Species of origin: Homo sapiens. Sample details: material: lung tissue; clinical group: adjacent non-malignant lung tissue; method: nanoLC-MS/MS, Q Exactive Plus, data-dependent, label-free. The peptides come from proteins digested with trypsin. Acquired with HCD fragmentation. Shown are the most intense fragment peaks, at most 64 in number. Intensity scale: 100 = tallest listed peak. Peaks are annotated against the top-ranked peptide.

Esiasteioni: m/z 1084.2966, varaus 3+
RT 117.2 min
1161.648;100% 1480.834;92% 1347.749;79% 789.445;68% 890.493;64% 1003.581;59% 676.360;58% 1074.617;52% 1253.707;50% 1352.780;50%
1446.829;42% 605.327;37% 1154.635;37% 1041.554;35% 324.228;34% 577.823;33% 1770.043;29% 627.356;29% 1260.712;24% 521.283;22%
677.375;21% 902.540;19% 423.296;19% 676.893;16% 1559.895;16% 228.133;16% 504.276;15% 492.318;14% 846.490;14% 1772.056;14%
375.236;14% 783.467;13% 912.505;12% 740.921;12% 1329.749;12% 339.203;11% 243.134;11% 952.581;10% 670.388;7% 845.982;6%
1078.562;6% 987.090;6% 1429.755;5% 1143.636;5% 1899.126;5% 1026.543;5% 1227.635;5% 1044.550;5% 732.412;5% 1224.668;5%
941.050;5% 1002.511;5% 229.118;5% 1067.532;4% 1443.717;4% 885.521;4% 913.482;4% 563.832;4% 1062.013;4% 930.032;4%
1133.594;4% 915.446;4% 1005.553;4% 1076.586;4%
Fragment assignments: 228.133: int. NI, 243.134: int. LE, 324.228: int. PLL, 339.203: b4-17, 375.236: y3, 423.296: int. PLLV, 504.276: y4, 521.283: b10^2+, 577.823: b11^2+, 605.327: y5, 627.356: b12^2+, 670.388: b7, 676.360: y6, 676.893: b13^2+, 732.412: b14-17^2+, 740.921: b14^2+, 783.467: b8, 789.445: y7, 845.982: b16^2+, 846.490: b16^2+ iso1, 885.521: y17^2+, 890.493: y8, 902.540: b17^2+, 912.505: b9, 941.050: y18-17^2+, 1003.581: y9, 1041.554: b10, 1074.617: y10, 1143.636: y11-18, 1154.635: b11, 1161.648: y11, 1253.707: b12, 1260.712: y12, 1329.749: y13-18, 1347.749: y13, 1352.780: b13, 1446.829: y14, 1480.834: b14, 1559.895: y15, 1770.043: y17
ID: KGGISNILEELVVQPLLVSVSALTLATETVR picked at isotope +1
Posterior probability: 0.90
Could also be: none
Molecular formula: C145H253N37O46
Species: Homo sapiens
Precursor neutral mass: 3249.868 Da (M+1 peak)